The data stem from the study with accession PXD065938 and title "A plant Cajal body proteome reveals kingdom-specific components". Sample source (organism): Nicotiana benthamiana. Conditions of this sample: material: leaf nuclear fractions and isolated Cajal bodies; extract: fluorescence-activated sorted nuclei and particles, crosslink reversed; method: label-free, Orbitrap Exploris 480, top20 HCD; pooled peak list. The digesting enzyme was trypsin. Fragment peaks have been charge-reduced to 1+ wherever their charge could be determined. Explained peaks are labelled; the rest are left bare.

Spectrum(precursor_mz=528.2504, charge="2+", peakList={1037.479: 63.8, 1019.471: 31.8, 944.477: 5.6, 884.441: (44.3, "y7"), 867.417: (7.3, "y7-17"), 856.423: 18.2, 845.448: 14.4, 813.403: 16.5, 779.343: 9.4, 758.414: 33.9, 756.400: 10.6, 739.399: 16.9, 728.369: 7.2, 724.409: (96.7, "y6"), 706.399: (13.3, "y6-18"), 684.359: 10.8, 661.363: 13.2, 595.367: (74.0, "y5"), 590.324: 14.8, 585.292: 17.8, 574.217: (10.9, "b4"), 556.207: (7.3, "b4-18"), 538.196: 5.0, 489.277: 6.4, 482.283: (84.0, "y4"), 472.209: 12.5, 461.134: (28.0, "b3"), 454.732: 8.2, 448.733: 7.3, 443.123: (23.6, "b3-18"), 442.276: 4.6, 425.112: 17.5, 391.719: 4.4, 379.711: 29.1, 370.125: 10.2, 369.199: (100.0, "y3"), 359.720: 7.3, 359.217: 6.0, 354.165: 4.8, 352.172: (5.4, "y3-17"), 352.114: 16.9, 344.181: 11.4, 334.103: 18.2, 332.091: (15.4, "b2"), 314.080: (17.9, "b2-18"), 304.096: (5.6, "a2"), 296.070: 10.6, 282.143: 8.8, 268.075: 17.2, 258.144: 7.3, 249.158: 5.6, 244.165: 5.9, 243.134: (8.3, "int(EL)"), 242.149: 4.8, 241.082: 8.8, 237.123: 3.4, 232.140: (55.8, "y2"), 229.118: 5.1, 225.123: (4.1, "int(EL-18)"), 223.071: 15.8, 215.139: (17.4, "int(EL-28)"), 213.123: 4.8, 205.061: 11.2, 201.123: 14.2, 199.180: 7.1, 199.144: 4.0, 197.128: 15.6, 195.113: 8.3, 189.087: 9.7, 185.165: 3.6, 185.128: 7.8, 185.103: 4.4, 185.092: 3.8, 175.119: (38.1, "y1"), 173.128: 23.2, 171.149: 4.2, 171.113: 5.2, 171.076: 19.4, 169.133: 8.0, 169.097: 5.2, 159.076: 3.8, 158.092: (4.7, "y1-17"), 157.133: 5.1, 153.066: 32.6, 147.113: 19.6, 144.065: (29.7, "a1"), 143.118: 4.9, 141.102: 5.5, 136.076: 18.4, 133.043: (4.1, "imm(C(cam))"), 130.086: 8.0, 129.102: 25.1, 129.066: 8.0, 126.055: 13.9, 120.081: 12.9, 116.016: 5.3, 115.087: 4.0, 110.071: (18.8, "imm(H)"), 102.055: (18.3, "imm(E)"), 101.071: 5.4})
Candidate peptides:
#1 [Acetyl]-EC[Carbamidomethyl]ELIHGR (confidence 85%)
#2 none of these (confidence 15%)
Chemical formula: C43H70N14O15S; Theoretical neutral mass: 1054.4866 Da; Matched intensity: 45%; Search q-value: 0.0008; Residues whose order the peaks leave open: none